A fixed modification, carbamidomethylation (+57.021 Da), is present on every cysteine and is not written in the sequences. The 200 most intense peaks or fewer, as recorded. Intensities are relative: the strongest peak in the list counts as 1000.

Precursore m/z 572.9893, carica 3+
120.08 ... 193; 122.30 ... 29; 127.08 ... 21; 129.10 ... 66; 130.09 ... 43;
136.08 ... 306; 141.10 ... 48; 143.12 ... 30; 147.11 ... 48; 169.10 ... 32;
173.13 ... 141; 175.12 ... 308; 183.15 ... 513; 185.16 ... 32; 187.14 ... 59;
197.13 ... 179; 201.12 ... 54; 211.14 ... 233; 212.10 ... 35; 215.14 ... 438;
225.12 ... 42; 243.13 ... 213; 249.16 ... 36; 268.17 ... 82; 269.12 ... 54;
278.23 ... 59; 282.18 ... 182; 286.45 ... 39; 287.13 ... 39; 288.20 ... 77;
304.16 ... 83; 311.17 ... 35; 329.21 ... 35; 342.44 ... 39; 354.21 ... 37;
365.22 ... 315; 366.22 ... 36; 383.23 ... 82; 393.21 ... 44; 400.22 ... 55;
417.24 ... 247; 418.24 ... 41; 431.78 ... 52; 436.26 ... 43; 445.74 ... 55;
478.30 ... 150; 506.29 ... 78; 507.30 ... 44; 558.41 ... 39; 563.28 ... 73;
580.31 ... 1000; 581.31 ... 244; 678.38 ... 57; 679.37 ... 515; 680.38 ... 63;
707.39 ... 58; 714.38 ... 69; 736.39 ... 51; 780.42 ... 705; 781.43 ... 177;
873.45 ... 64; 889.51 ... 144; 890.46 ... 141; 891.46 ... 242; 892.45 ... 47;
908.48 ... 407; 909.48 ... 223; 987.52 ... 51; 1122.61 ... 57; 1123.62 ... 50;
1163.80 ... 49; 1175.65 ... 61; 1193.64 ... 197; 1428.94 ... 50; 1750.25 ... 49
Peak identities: 175.12 [y1]; 304.16 [y2]; 417.24 [y3]; 580.31 [y4]; 679.37 [y5]; 780.42 [y6]; 908.48 [y7]; 1122.61 [y9]; 1193.64 [y10]; 243.13 [b2]; 287.13 [y2-NH3]; 400.22 [y3-NH3]; 563.28 [y4-NH3]; 445.74 [y7-H2O^2]; 1175.65 [y10-H2O]; 225.12 [b2-H2O]; 393.21 [b4-H2O]; 506.29 [b5-H2O]; 678.38 [b7-H2O]; 215.14 [a2]; 141.10 [int AP-CO]; 169.10 [int AP]; 173.13 [int TV-CO]; 183.15 [int PI-CO]; 201.12 [int TV]; 211.14 [int PI]; 282.18 [int LAP]; 383.23 [int PIAT]; 136.08 [imm(Y)]; 418.24 [y3+i]; 507.30 [b5-H2O+i]; 581.31 [y4+i]; 680.38 [y5+i]; 781.43 [y6+i]; 909.48 [y7+i]; 1123.62 [y9+i]
Best candidate: ELAPIATLQTVYLER, probability 99%
Modifications: none
Formula: C78H129N19O24
Matched intensity: 71%
Backbone bonds with an ion: 10 of 14
Measured neutral mass: 1715.946 Da
Residues the ladder does not order: E1-L2, A3-I5, T7-L8

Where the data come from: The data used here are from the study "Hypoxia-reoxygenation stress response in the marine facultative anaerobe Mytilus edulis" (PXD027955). The analysed material came from Mytilus edulis. The sample: material: digestive gland mitochondria; extract: phosphoprotein enrichment; treatment: hypoxia-reoxygenation (10 min anoxia, 15 min reoxygenation). Proteolytic enzyme: trypsin. Instrument for these spectra: Q Exactive.